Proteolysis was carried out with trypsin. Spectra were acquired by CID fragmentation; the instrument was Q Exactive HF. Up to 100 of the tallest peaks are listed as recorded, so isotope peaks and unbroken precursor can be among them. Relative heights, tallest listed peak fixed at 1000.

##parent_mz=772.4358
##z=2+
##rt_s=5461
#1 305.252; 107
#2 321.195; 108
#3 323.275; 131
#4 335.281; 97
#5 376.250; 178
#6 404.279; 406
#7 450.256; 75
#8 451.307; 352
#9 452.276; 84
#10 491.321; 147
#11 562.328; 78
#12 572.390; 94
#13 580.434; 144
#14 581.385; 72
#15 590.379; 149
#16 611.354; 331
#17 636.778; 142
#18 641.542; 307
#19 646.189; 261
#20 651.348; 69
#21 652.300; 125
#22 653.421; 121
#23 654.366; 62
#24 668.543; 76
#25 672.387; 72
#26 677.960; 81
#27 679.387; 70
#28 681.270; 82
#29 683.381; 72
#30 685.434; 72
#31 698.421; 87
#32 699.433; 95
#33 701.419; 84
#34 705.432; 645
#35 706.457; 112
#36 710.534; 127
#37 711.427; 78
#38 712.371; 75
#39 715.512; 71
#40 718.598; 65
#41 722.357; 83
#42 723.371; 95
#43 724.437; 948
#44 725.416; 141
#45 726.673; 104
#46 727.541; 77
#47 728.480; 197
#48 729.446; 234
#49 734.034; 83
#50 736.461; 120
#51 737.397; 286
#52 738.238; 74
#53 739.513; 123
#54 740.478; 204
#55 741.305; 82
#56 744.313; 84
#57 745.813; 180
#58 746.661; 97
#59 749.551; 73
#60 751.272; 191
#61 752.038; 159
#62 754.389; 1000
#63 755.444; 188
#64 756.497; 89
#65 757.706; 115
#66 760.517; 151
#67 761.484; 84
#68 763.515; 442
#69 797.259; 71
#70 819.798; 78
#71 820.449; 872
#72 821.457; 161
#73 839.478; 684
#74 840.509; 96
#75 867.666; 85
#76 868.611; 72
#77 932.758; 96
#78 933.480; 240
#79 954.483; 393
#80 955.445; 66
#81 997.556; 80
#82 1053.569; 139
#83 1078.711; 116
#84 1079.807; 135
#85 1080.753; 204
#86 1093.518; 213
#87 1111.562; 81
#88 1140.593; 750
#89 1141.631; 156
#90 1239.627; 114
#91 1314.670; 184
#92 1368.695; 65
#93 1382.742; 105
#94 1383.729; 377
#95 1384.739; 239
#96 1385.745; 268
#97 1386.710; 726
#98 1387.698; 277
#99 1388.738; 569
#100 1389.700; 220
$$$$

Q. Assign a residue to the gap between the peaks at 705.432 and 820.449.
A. Taking the difference yields 115.017, in agreement with aspartate (D), residue mass 115.027.

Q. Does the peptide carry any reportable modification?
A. Yes, report a TMTpro tag on the N-terminus, carbamidomethylation on C7 and a TMTpro tag on K8.

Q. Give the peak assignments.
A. 724.437 (y3); 820.449 (b5); 1140.593 (y7); 839.478 (y4); 705.432 (b4); 404.279 (b1); 954.483 (y5); 451.307 (y1); 611.354 (y2); 1093.518 (b7); 821.457 (y4-H2O); 590.379 (b3); 491.321 (b2); 1053.569 (y6); 572.390 (b3-H2O)

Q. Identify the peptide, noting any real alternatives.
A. (tmtpro)-VSVDDLC(cam)K(tmtpro)
Conf.: very strong

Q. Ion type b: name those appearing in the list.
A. b1, b2, b3, b4, b5 and b7.

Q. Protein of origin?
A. Serine/threonine-protein kinase SMG1 (SMG1, Q96Q15), residues 3132 to 3139.

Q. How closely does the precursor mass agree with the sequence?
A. The calculated value is m/z 772.4359, and the resulting error is -0.1 ppm.

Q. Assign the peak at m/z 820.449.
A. m/z 820.449: b5, the first 5 residues (VSVDD), charge 1+.